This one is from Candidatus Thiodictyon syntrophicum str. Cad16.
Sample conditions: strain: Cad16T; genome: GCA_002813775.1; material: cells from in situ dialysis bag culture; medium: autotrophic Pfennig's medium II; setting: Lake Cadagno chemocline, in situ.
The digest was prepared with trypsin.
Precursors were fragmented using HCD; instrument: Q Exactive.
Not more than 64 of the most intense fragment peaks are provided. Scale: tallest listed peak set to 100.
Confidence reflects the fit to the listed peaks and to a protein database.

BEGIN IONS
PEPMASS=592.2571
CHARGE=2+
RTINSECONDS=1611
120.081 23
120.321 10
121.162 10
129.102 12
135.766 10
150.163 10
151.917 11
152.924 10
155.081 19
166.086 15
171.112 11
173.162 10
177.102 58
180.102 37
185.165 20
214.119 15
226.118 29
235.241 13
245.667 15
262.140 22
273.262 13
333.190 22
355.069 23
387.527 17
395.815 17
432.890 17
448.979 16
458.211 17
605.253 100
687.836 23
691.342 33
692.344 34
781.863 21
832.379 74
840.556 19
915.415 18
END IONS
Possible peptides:
#1 GFM[Oxidation]GGLGGGGDDK, probability 0.90
Elemental formula: C48H74N14O19S | Calculated mass: 1182.4975 Da | Matched intensity: 37% | Bond coverage: 3 of 12 | Protein's organism: Candidatus Thiodictyon | Measured neutral mass: 1182.500 Da | Order not shown by the fragments: G1-M3, G4-L6, G7-D11, D12-K13
Peak identities:
- 605.253: y7
- 832.379: y10
- 177.102: a2
- 120.081: immonium F
- 262.140: y2
- 915.415: y11-CH4SO
- 129.102: y1-H2O